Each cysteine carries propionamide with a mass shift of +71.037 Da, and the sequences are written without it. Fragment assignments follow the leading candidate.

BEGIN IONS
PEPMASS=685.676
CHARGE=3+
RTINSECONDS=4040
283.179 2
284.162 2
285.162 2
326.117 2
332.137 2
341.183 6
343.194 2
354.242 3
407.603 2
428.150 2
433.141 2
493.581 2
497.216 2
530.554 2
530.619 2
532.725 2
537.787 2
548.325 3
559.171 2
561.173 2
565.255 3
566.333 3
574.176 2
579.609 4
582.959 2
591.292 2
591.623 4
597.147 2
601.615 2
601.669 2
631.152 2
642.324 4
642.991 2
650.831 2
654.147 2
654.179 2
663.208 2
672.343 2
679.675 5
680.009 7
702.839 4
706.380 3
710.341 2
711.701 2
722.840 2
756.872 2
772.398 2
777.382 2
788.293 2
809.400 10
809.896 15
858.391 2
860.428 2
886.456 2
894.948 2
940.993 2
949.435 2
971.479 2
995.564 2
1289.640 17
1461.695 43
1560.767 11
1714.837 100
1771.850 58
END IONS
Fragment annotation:
284.16 b3
332.14 y2-NH3
341.18 b4
591.29 y17^3+
591.62 y17^3+ isotope
679.68 prec-H2O^3+
680.01 prec-NH3^3+
702.84 y12^2+
706.38 y5
722.84 y13-NH3^2+
809.40 y15^2+
809.90 y15^2+ isotope
971.48 y19^2+
1289.64 y11
1461.70 y13
1560.77 y14
1714.84 y16
1771.85 y17
Call: (ac)-AGLGPGVGDSEGGPRPLFCR
Certainty: strong, 90%
Modified residues: acetylation on the N-terminus | Molecular formula: C88H139N27O28S | Calculated mass: 2054.0004 Da | Share of listed intensity explained: 76% | Bond coverage: 9 of 19 | Source protein: Protein kinase C gamma type (PRKCG, P05129) | Protein's organism: Homo sapiens | Measured neutral mass: 2054.006 Da | Order not fixed by the main ion series: G2-L3, S10-R15, P16-R20

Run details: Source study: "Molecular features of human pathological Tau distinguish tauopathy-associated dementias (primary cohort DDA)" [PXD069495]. Derived from Homo sapiens. The sample: material: cerebral cortex; clinical group: Alzheimer disease; extract: sarkosyl-insoluble fraction. enzyme=trypsin. Instrument | timsTOF Pro.